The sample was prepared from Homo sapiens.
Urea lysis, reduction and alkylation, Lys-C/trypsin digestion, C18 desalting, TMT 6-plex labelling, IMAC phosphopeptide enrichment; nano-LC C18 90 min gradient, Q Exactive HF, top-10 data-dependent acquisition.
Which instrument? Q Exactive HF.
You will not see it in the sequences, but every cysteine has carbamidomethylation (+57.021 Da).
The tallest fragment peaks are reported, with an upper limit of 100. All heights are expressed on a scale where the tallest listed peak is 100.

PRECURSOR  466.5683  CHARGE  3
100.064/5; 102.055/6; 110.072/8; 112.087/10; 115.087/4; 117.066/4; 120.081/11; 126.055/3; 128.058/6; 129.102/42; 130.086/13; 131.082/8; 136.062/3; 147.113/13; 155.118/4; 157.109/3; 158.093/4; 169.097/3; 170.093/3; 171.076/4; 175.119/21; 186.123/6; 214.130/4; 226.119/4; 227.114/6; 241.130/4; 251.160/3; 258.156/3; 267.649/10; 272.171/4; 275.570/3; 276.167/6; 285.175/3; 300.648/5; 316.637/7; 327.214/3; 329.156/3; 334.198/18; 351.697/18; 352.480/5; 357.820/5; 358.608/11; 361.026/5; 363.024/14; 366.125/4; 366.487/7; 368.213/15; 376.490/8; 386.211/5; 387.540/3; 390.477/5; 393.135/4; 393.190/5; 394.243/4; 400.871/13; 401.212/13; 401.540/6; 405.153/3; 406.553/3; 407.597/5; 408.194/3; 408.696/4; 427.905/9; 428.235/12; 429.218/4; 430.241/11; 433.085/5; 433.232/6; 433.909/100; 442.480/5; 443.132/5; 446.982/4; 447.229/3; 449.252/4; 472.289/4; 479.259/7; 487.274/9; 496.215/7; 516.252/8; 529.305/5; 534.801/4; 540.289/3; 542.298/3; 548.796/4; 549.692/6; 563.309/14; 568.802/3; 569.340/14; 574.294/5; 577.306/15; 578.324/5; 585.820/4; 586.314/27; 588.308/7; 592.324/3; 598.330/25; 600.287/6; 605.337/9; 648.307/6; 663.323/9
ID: KQVS(ph)VLEMDLR
Posterior probability: 85%
Runners-up: none in contention
Formula: C56H101N16O21PS
Mass error: +3.2 ppm
Share of listed intensity explained: 29%
Measured neutral mass: 1396.683 Da
Residues the ladder does not order: K1-L6, M8-L10
Peak annotations:
y(1) 175.12
y(4)²⁺ 267.65
y(5) 663.32
y(1)-H2O 157.11
y(1)-NH3 158.09
y(3)-NH3 386.21
y(4)-H2O 516.25
y(7)-H2O²⁺ 429.22
y(10)-H3PO4²⁺ 586.31
b(2)-H2O²⁺ 120.08
b(8)-H3PO4²⁺ 449.25
b(10)-H3PO4²⁺ 563.31
parent-H3PO4³⁺ 433.91
immonium E 102.06
immonium R-NH3 112.09